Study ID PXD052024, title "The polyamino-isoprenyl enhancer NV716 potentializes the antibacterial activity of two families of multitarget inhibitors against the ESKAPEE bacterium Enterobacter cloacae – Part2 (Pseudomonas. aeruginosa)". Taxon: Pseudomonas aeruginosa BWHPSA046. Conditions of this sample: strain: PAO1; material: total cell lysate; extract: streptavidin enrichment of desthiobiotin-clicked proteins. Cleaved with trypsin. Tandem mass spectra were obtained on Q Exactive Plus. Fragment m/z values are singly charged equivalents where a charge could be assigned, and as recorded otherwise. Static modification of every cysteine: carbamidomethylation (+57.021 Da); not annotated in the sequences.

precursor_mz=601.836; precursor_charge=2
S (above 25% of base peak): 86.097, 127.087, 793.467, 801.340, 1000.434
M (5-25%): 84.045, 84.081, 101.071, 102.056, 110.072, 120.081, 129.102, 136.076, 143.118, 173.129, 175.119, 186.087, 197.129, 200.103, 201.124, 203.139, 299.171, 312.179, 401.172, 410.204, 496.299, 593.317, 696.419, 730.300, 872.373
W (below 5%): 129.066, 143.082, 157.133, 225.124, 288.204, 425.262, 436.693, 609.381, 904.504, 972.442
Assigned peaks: 175.119 -> y1 +R, 312.179 -> y2 +H, 425.262 -> y3 +I, 496.299 -> y4 +A, 609.381 -> y5 +L, 696.419 -> y6 +S, 793.467 -> y7 +P, 225.124 -> b2 +(pyro)-QL, 410.204 -> b4 +GQ, 904.504 -> y8-NH3, 84.045 -> a1, 197.129 -> a2, 593.317 -> precursor-NH3++, 173.129 -> internal SL-CO, 186.087 -> internal GQ, 201.124 -> internal SL, 299.171 -> internal LGQ, 86.097 -> imm(L/I), 101.071 -> imm(Q), 110.072 -> imm(H)
Proposed sequence: (pyro)-QLGQPSLAIHR
Estimated confidence: 0.99
Other possibilities: n/a
Modified residues: cyclisation to pyroglutamate on the N-terminus; Calculated monoisotopic mass: 1201.6568 Da; Intensity explained: 58%; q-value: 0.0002